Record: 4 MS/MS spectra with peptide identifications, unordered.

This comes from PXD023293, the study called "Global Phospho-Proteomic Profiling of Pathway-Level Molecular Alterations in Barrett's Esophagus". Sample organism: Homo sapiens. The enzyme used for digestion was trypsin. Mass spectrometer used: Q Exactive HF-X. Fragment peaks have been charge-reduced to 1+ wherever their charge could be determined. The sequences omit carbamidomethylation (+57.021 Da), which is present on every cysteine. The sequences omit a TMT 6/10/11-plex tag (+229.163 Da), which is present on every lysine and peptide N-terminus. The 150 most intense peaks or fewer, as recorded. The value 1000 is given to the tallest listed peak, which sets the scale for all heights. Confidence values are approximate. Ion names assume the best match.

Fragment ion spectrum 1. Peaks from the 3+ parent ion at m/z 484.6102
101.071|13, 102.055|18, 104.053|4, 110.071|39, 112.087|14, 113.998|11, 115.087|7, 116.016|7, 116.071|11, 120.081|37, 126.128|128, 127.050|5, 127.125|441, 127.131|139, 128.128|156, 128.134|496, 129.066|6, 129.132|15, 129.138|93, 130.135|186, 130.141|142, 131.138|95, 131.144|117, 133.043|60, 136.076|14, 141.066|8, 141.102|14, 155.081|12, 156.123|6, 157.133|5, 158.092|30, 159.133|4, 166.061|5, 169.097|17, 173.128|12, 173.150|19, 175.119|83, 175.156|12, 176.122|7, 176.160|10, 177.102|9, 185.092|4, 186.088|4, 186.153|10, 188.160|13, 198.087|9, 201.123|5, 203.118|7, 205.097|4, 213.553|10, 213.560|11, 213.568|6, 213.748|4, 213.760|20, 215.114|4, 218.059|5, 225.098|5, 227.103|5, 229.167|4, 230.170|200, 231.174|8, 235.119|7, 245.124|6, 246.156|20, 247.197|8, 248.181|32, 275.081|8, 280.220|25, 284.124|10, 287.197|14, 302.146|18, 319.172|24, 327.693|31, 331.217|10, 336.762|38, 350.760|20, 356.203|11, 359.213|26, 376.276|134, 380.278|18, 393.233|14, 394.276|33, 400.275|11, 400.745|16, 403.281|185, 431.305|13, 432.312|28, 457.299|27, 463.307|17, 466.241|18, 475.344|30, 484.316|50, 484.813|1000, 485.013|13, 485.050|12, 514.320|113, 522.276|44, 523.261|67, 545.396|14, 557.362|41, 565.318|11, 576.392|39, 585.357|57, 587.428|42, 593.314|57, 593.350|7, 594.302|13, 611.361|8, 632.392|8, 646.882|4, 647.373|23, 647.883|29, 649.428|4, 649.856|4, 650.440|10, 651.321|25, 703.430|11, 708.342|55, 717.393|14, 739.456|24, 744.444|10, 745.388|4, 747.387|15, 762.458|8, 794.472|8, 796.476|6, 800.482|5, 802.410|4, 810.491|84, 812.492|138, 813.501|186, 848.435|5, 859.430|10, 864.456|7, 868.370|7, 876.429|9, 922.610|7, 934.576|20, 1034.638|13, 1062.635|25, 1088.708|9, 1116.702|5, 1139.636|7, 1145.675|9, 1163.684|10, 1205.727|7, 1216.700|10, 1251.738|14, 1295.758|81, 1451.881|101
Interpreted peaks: y1 (376.28) | y2 (475.34) | y3 (576.39) | y5 (762.46) | b1 (359.21) | b2 (522.28) | b3 (593.31) | b5 (747.39) | b6 (876.43) | y5-H2O (744.44) | a1 (331.22) | a3 (565.32) | a6 (848.44) | immonium E (102.06) | immonium Y (136.08) | tag ion (230.17) | reporter (126.13) | reporter (127.13) | reporter (127.13) | reporter (128.13) | reporter (128.13) | reporter (129.13) | reporter (129.14) | reporter (130.14) | reporter (130.14) | reporter (131.14) | reporter (131.14) | tag ion isotope (231.17)
Candidate: EYAPGETVK [fairly high]

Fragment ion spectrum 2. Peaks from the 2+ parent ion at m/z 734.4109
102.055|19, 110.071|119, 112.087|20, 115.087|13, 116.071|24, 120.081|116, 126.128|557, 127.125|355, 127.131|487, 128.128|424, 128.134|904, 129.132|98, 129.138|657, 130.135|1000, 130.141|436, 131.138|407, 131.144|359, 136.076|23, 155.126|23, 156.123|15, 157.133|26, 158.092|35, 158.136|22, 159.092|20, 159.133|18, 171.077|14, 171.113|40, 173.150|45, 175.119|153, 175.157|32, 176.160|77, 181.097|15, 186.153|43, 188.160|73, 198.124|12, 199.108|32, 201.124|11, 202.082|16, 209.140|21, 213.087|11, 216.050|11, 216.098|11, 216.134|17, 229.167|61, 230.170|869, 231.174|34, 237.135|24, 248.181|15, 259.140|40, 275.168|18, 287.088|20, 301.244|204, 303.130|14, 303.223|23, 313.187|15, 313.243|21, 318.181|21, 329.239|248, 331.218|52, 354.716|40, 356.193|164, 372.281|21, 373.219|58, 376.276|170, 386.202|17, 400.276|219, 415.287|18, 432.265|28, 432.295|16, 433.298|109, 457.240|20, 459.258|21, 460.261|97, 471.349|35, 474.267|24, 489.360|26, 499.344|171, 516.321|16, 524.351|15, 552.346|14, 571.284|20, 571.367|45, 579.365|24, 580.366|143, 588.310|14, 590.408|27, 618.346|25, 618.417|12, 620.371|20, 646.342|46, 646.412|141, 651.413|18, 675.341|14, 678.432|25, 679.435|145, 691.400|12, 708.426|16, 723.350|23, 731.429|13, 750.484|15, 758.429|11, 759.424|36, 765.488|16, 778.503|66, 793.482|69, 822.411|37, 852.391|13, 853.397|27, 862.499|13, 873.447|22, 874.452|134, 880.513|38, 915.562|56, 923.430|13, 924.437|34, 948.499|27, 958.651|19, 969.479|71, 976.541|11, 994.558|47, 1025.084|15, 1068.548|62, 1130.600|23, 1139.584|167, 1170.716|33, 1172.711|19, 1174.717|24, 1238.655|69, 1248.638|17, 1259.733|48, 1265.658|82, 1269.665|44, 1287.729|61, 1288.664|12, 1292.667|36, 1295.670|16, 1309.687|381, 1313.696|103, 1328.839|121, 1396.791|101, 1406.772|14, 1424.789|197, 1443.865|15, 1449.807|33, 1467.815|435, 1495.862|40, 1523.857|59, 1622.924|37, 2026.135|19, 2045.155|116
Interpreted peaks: y1 (175.12) | y3 (373.22) | y4 (474.27) | y5 (588.31) | y6 (675.34) | y7 (822.41) | y8 (969.48) | y9 (1068.55) | y10 (1139.58) | b1 (329.24) | b2 (400.28) | b3 (499.34) | b4 (646.41) | b5 (793.48) | b6 (880.51) | b7 (994.56) | y1-NH3 (158.09) | y2-NH3 (259.14) | y3-NH3 (356.19) | y4-NH3 (457.24) | y5-NH3 (571.28) | b6-H2O (862.50) | b7-H2O (976.54) | a1 (301.24) | a2 (372.28) | a3 (471.35) | a4 (618.42) | a5 (765.49) | p (1467.82) | internal-SNT (303.13) | internal-AVF (318.18) | immonium R-NH3 (112.09) | immonium F (120.08) | tag ion (230.17) | reporter (126.13) | reporter (127.13) | reporter (127.13) | reporter (128.13) | reporter (128.13) | reporter (129.13) | reporter (129.14) | reporter (130.14) | reporter (130.14) | reporter (131.14) | reporter (131.14) | tag ion isotope (231.17)
Candidate: VAVFFSNTPTR [high]

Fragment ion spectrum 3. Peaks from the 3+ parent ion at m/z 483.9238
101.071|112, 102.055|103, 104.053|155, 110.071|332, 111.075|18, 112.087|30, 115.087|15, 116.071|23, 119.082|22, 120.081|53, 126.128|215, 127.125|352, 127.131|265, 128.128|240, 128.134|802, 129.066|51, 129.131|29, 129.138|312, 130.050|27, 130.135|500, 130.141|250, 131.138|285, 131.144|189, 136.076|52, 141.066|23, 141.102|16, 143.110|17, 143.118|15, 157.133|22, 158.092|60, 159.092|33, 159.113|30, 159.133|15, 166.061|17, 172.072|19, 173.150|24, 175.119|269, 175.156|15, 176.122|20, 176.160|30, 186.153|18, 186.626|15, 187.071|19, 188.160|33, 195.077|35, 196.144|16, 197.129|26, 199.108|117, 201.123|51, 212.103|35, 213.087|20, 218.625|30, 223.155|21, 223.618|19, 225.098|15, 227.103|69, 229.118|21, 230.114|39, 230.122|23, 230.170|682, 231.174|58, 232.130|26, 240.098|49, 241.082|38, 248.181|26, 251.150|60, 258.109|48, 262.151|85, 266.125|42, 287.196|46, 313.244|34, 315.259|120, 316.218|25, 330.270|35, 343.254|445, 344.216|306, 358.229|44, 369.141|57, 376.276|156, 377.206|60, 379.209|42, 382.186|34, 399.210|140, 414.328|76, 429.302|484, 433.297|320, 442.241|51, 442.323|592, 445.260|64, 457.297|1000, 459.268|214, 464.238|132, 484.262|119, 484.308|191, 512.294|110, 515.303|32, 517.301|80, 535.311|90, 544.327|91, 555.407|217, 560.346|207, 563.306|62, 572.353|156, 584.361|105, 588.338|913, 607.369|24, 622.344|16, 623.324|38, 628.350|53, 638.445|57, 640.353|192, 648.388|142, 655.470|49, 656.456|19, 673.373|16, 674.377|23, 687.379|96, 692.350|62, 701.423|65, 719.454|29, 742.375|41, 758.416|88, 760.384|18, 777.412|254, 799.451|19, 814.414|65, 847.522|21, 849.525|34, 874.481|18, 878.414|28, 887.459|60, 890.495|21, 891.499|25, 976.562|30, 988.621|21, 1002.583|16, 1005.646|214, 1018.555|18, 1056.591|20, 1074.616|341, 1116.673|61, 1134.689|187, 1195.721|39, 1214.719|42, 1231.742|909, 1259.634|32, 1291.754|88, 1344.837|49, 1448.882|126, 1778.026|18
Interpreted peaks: y1 (175.12) | y4 (459.27) | y5 (572.35) | y6 (687.38) | y7 (758.42) | y8 (887.46) | b1 (377.21) | b2 (464.24) | b3 (563.31) | b4 (692.35) | b6 (878.41) | y1-NH3 (158.09) | y4-NH3 (442.24) | b4-CH4SO (628.35) | b6-CH4SO (814.41) | a3 (535.31) | immonium E (102.06) | immonium M (104.05) | immonium R-NH3 (112.09) | tag ion (230.17) | reporter (126.13) | reporter (127.13) | reporter (127.13) | reporter (128.13) | reporter (128.13) | reporter (129.13) | reporter (129.14) | reporter (130.14) | reporter (130.14) | reporter (131.14) | reporter (131.14) | y1 isotope (176.12) | tag ion isotope (231.17)
Candidate: M(ox)SVEADINGLR [fairly high]

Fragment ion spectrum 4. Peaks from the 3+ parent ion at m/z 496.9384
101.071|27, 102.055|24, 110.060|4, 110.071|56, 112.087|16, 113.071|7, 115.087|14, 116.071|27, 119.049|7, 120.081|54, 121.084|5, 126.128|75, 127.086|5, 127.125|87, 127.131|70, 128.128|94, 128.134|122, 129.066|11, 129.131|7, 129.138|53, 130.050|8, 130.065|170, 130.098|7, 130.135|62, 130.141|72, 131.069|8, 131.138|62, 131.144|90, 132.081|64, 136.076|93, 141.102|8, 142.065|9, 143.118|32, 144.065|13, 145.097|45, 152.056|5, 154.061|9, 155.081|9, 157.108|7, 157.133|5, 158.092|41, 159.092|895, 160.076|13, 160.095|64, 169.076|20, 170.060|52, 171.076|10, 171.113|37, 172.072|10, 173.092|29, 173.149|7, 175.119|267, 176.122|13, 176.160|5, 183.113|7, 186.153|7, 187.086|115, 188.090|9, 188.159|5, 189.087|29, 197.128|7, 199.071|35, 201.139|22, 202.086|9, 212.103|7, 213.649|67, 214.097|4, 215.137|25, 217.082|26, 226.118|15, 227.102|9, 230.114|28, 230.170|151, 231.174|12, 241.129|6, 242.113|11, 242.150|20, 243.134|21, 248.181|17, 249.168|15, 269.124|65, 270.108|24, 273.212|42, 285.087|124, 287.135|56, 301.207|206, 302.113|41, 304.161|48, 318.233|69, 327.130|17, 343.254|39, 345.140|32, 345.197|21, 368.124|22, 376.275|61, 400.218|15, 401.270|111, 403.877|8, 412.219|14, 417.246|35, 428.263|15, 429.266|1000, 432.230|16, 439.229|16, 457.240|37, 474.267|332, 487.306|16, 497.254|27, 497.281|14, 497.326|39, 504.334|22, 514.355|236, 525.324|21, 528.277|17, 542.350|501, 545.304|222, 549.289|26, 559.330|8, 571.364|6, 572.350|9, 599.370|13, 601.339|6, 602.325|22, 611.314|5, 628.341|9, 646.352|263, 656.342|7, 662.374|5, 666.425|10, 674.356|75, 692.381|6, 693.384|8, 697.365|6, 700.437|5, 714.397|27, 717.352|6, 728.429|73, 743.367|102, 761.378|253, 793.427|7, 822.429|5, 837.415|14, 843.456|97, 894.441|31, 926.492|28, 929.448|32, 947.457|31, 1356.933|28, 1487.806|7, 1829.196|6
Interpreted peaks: y1 (175.12) | y2 (304.16) | y3 (417.25) | y4 (474.27) | y5 (545.30) | y6 (646.35) | y7 (761.38) | y8 (947.46) | b1 (301.21) | b2 (429.27) | b3 (542.35) | b4 (728.43) | b5 (843.46) | y1-H2O (157.11) | y1-NH3 (158.09) | y2-NH3 (287.14) | y3-NH3 (400.22) | y4-NH3 (457.24) | y5-NH3 (528.28) | y6-H2O (628.34) | y7-H2O (743.37) | y8-H2O (929.45) | b3-NH3 (525.32) | b6-H2O (926.49) | a1 (273.21) | a2 (401.27) | a3 (514.36) | a4 (700.44) | internal-AG (129.07) | internal-GL-CO (143.12) | internal-TA-CO (145.10) | internal-TA-H2O (155.08) | internal-GL (171.11) | internal-TA (173.09) | internal-DT-CO (189.09) | internal-DT-H2O (199.07) | internal-TAG-H2O (212.10) | internal-DT (217.08) | internal-TAG (230.11) | internal-QI (242.15) | internal-LE (243.13) | internal-WD (302.11) | internal-DTAG (345.14) | immonium Q (101.07) | immonium E (102.06) | immonium R-NH3 (112.09) | immonium W (159.09) | tag ion (230.17) | reporter (126.13) | reporter (127.13) | reporter (127.13) | reporter (128.13) | reporter (128.13) | reporter (129.13) | reporter (129.14) | reporter (130.14) | reporter (130.14) | reporter (131.14) | reporter (131.14) | immonium W isotope (160.10) | y1 isotope (176.12) | tag ion isotope (231.17)
Candidate: AQIWDTAGLER [high]